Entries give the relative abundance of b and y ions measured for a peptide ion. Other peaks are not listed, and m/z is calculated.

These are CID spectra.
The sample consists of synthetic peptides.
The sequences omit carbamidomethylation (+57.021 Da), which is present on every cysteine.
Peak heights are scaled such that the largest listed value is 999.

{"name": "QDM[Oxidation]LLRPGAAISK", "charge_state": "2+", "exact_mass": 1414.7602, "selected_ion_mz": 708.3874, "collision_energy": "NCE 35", "peak_mz": [773.397, 643.377, 1182.630, 1069.546, 1172.682, 400.243, 644.358, 535.277, 499.758, 998.509, 234.145, 1269.662, 244.093, 418.266, 347.229, 635.335, 1287.709, 489.303, 456.785, 464.239, 546.325, 927.472, 586.845, 513.327, 591.819, 617.296, 799.478, 870.450, 912.562, 435.729, 504.212], "int": [999, 858, 510, 445, 326, 304, 293, 228, 195, 174, 163, 130, 119, 109, 98, 98, 65, 54, 43, 43, 43, 43, 33, 22, 22, 22, 22, 22, 22, 11, 11], "annotation": ["b6", "y7", "b11", "b10", "y11", "y8^2", "y12^2", "b10^2", "b9^2", "b9", "y2", "b12", "b2", "y4", "y3", "b12^2", "y12", "y5", "y9^2", "b8^2", "y6", "b8", "y11^2", "y10^2", "b11^2", "b5", "y8", "b7", "y9", "b7^2", "b4"]}

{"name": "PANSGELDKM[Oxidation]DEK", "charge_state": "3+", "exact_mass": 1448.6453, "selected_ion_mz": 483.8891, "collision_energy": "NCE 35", "peak_mz": [587.756, 641.285, 676.804, 276.155, 556.236, 447.715, 584.264, 333.660, 391.182, 652.277, 784.347, 169.097, 283.140, 456.725, 538.218, 781.340, 540.747, 669.320, 147.113, 370.172, 666.313, 912.442, 894.424], "int": [999, 799, 609, 420, 410, 140, 100, 80, 70, 70, 70, 60, 40, 40, 40, 40, 30, 30, 20, 20, 20, 20, 10], "annotation": ["b11^2", "y11^2", "y12^2", "y2", "b6", "y7^2", "y10^2", "y5^2", "y3", "b12^2", "b8", "b2", "b3", "b9^2", "y4", "y6", "y9^2", "b7", "y1", "b4", "y5", "b9", "y7"]}

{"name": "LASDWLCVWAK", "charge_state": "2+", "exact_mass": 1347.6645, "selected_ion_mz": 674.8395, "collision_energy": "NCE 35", "peak_mz": [776.412, 1164.551, 663.328, 404.229, 573.267, 962.492, 582.779, 503.298, 945.450, 1131.529, 686.351, 1077.519, 387.187, 1202.566, 846.381, 218.150, 618.298, 272.160, 481.749, 1235.588, 388.710, 539.263], "int": [999, 989, 969, 649, 539, 509, 390, 360, 350, 310, 220, 220, 200, 190, 150, 140, 100, 80, 80, 70, 60, 10], "annotation": ["y6", "y9", "y5", "y3", "b5", "y7", "y9^2", "y4", "b8", "b9", "b6", "y8", "b4", "b10", "b7", "y2", "y10^2", "b3", "y7^2", "y10", "y6^2", "y8^2"]}

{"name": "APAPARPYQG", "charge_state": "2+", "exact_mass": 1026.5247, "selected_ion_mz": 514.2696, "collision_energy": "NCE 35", "peak_mz": [788.405, 478.751, 476.754, 430.225, 394.706, 859.442, 240.134, 169.097, 464.214, 564.325, 691.352, 824.441, 620.315, 204.098, 337.187, 408.224, 412.724], "int": [999, 549, 529, 500, 360, 320, 300, 170, 120, 110, 60, 60, 40, 20, 20, 20, 10], "annotation": ["y7", "y9^2", "b9^2", "y8^2", "y7^2", "y8", "b3", "b2", "y4", "b6", "y6", "b8", "y5", "y2", "b4", "b5", "b8^2"]}

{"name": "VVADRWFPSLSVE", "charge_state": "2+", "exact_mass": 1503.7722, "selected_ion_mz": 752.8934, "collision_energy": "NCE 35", "peak_mz": [874.457, 631.330, 1171.626, 679.367, 586.317, 1258.658, 629.833, 727.389, 778.398, 334.161, 653.825, 971.510, 1058.542, 247.129, 447.245, 534.277, 541.309, 703.359, 964.477, 1306.643, 385.208, 486.259, 529.775, 618.306, 1120.579, 1357.726], "int": [999, 789, 320, 240, 110, 110, 100, 100, 100, 60, 50, 40, 40, 30, 30, 30, 30, 30, 30, 30, 10, 10, 10, 10, 10, 10], "annotation": ["b7", "y6", "b10", "b12^2", "b10^2", "b11", "b11^2", "b6", "y7", "y3", "y11^2", "b8", "b9", "y2", "y4", "y5", "b5", "y12^2", "y8", "y11", "b4", "b8^2", "b9^2", "y10^2", "y9", "b12"]}